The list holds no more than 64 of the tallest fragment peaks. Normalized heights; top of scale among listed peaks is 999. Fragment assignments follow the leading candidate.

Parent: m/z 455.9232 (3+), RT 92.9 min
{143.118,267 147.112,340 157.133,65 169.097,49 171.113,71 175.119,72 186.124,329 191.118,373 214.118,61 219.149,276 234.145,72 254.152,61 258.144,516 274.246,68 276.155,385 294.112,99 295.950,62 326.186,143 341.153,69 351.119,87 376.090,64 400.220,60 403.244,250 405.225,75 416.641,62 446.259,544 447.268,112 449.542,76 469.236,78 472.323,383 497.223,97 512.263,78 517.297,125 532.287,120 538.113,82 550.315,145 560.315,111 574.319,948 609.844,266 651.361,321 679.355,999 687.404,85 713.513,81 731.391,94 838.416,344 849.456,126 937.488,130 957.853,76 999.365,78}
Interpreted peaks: 147.112 is y1, 276.155 is y2, 446.259 is y4, 517.297 is y5, 574.319 is y6, 687.404 is y7, 560.315 is y10(2+), 609.844 is y11(2+), 403.244 is b3, 550.315 is b4, 679.355 is b5, 849.456 is b7, 258.144 is y2-H2O, 219.149 is a2, 651.361 is a5, 143.118 is int(LG-CO), 171.113 is int(LG), 532.287 is int(VRFE)
Leading candidate: FVRFELGAGIEK
Chance of being right: 99%
Chemical formula: C64H100N16O17; Theoretical neutral mass: 1364.7452 Da; Mass error: +1.9 ppm; Intensity explained: 62%; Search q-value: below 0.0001; Species: Bdellovibrio bacteriovorus; Measured neutral mass: 1364.748 Da; Order not shown by the fragments: G9-I10

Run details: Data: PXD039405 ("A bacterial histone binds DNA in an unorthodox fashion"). Sample details: organism: Bdellovibrio bacteriovorus; material: cells; extract: whole cell extract; method: Q Exactive, HCD, 120 min gradient. Digestion of the proteins employed trypsin. Fragmentation: HCD.